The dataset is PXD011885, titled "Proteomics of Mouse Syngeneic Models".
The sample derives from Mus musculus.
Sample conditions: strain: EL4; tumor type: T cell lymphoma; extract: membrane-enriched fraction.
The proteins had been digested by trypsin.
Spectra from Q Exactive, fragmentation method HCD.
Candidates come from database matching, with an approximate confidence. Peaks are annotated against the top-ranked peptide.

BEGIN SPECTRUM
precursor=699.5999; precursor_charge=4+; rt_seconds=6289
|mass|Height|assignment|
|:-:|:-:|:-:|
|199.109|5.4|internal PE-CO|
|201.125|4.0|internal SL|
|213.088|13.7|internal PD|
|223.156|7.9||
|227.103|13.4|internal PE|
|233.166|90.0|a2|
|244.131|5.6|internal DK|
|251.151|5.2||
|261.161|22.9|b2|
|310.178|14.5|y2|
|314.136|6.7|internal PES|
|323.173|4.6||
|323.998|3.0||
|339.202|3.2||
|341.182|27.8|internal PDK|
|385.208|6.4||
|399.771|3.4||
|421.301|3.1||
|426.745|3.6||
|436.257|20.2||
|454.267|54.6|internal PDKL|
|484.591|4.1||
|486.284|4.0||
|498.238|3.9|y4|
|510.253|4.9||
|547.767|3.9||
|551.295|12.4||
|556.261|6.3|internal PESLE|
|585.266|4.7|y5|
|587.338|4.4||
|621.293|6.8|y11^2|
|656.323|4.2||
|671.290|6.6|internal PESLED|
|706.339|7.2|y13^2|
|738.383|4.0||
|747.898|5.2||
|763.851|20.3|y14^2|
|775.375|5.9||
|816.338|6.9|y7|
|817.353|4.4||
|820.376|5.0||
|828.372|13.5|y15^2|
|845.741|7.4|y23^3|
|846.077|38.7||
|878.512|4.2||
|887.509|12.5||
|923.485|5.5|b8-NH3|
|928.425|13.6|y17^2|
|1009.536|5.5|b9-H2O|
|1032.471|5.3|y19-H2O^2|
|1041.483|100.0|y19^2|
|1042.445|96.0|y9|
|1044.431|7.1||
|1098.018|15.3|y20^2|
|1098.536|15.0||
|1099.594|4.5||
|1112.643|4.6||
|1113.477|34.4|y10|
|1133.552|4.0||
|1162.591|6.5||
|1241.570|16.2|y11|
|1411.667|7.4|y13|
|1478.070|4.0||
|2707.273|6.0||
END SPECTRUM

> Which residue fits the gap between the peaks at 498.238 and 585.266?
Observed 87.028, residue mass 87.032, matched to serine (S).

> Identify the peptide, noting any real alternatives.
LFPDKLPESLEDGLKAPEC(+57.02)ASGMYK
Confidence: 99%

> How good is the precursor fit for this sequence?
Calculated m/z 699.5962 implies an error of +5.3 ppm.

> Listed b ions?
b2.

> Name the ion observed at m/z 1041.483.
The signal at m/z 1041.483 corresponds to y19^2, namely the last 19 residues (PESLEDGLKAPECASGMYK), charge 2+.